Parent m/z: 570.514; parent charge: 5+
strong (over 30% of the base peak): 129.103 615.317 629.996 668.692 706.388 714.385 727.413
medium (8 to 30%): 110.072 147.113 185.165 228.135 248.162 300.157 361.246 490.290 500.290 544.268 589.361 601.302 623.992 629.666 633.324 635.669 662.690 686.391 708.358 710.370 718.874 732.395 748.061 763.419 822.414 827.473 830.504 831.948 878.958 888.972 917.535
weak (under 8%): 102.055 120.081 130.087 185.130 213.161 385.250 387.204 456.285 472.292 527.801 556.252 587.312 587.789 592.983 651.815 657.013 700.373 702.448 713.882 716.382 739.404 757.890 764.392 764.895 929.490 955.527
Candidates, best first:
  EFKIDVIVQNHVEKDHSGALVEITK (confidence 0.99)
Molecular formula: C127H206N34O40 | Share of listed intensity explained: 65% | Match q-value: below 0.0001 | Order not fixed by the main ion series: E1-D5, E13-D15, G18-A19
Assignments: 668.692 y18+++, 129.103 y1-H2O+, 714.385 b6-H2O+, 615.317 b5-H2O+, 706.388 y19+++, 248.162 y2+, 635.669 y17+++, 500.290 b4-H2O+, 147.113 y1+, 490.290 y4+, 185.165 int VI-CO, 917.535 y9+, 732.395 b6+, 830.504 y8+, 888.972 y16++, 763.419 y14++, 110.072 imm(H), 827.473 b7-H2O+, 361.246 y3+, 831.948 y15++, 633.324 b5+, 589.361 y5+, 228.135 int VQ, 527.801 y10++, 120.081 imm(F), 102.055 a1+, 592.983 y16+++, 185.130 int AL, 713.882 y13++, 130.087 y1-NH3+, 456.285 int KIDV, 387.204 b3-H2O+, 213.161 int VI, 702.448 y6+, 739.404 y20+++

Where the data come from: Organisms in this study: Nitratidesulfovibrio vulgaris str. Hildenborough and Methanococcus maripaludis S2. Sample conditions: material: whole cells; medium: CCMA medium, anaerobic, 37 °C; time: stationary phase. Proteins were cut into peptides with trypsin. These are HCD spectra acquired on Orbitrap Exploris 480.